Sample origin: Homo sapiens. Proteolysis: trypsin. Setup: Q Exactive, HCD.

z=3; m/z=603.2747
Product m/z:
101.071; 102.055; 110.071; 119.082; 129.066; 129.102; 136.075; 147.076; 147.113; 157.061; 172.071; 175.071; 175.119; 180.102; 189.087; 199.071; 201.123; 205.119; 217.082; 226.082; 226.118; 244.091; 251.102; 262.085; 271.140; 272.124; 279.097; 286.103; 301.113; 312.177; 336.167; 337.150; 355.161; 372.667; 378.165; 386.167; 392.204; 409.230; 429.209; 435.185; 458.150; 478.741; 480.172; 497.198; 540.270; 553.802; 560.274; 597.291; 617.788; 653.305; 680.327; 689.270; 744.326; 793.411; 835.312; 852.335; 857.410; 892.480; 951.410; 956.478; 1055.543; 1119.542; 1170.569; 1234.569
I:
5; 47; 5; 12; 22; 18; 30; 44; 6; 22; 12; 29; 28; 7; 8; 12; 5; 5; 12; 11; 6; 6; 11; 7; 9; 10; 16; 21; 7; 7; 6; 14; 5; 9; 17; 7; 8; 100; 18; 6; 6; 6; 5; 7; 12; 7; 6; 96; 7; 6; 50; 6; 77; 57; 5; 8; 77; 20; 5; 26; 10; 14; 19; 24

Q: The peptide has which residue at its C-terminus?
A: Arginine, R.

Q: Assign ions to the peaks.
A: 175.119 y1 +R, 312.177 y2 +H, 409.230 y3 +P, 205.119 y3++, 540.270 y4 +M, 597.291 y5 +G, 744.326 y6 +M[+15.9949], 372.667 y6++, 857.410 y7 +I, 429.209 y7++, 956.478 y8 +V, 478.741 y8++, 1119.542 y9 +Y, 560.274 y9++, 1234.569 y10 +D, 617.788 y10++, 175.071 b2 +SS, 689.270 b7, 852.335 b8 +Y, 951.410 b9 +V, 392.204 y3-NH3, 680.327 y6-CH4SO, 793.411 y7-CH4SO, 892.480 y8-CH4SO, 1055.543 y9-CH4SO, 1170.569 y10-CH4SO, 157.061 b2-H2O, 286.103 b3-H2O, 458.150 b5-NH3, 835.312 b8-NH3, 147.076 a2, 172.071 int(NG), 189.087 int(SE-CO), 199.071 int(SE-H2O), 217.082 int(SE), 226.082 int(EN-H2O), 244.091 int(EN), 251.102 int(DY-CO), 271.140 int(NGV), 272.124 int(GVD), 279.097 int(DY), 301.113 int(ENG), 378.165 int(VDY), 386.167 int(NGVD), 435.185 int(GVDY), 102.055 Imm-E, 110.071 Imm-H, 136.075 Imm-Y

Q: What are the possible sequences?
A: {"SSENGVDYVIM[+15.9949]GMPHR": "99%"}

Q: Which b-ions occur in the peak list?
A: b2, b7, b8 and b9.

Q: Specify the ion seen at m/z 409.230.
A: At m/z 409.230: y3, corresponding to the last 3 residues (PHR), charge 1+.

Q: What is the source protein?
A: 2-oxoglutarate dehydrogenase complex component E1 (OGDH, Q02218), residues 297 to 312.